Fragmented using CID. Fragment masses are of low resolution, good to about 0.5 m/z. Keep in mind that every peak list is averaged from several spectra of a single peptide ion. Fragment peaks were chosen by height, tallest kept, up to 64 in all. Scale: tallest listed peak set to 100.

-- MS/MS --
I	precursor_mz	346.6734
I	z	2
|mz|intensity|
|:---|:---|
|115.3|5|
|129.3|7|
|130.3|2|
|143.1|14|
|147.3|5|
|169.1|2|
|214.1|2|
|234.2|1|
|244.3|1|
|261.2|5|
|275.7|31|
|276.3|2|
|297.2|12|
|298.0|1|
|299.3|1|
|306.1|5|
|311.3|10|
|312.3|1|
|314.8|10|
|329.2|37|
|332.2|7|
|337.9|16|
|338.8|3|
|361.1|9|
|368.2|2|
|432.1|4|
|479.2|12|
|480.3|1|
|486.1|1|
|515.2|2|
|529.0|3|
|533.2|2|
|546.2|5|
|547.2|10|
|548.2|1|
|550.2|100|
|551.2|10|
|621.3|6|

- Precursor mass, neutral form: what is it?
  The calculation (m/z − 1.00728) × 2 returns 691.332 Da.

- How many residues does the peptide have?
  Residue count: 7.

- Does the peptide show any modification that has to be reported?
  Yes, namely oxidation on M4.

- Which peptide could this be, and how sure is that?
  AAAM[Oxidation]ANK 0.99

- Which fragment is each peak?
  261.2 (y2), 332.2 (y3), 479.2 (y4), 550.2 (y5), 275.7 (y5^2), 621.3 (y6), 311.3 (y6^2), 143.1 (b2), 214.1 (b3), 361.1 (b4), 432.1 (b5), 546.2 (b6), 337.9 (precursor-18^2), 480.3 (y4 isotope), 551.2 (y5 isotope)

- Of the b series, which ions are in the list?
  b2, b3, b4, b5 and b6.